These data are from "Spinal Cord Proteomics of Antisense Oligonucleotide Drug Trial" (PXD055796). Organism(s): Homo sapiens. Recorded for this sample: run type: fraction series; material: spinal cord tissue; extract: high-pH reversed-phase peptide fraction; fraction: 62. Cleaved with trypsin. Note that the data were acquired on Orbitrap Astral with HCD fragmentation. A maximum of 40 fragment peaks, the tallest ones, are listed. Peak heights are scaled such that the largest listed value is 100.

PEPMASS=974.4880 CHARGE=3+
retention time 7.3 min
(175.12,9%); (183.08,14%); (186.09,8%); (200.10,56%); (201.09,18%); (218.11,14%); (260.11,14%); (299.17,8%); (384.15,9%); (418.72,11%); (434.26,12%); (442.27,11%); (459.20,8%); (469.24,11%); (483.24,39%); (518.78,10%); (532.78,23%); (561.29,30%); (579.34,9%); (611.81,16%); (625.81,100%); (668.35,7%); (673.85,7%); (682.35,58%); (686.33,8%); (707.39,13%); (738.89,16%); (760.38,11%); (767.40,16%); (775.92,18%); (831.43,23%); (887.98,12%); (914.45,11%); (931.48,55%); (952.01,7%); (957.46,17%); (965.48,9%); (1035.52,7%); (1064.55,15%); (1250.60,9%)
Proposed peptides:
- (tmtpro)-HHQEEVGELLGQIQGSGAAQAQMQA, probability 0.99
Theoretical neutral mass: 2920.4422 Da | Protein: Neurofilament heavy polypeptide (NEFH, P12036) | Residues: 233-257 | Taxon: Homo sapiens
Fragment matches:
218.11	y2
442.27	b1
579.34	b2
707.39	b3
418.72	b4^2
965.48	b5
483.24	b5^2
1064.55	b6
532.78	b6^2
561.29	b7^2
1250.60	b8
625.81	b8^2
682.35	b9^2
738.89	b10^2
767.40	b11^2
831.43	b12^2
887.98	b13^2
952.01	b14^2
200.10	y2-H2O
201.09	y2-NH3
459.20	y4-H2O
673.85	b9-NH3^2
186.09	GQ internal
260.11	QM internal
299.17	LGQ internal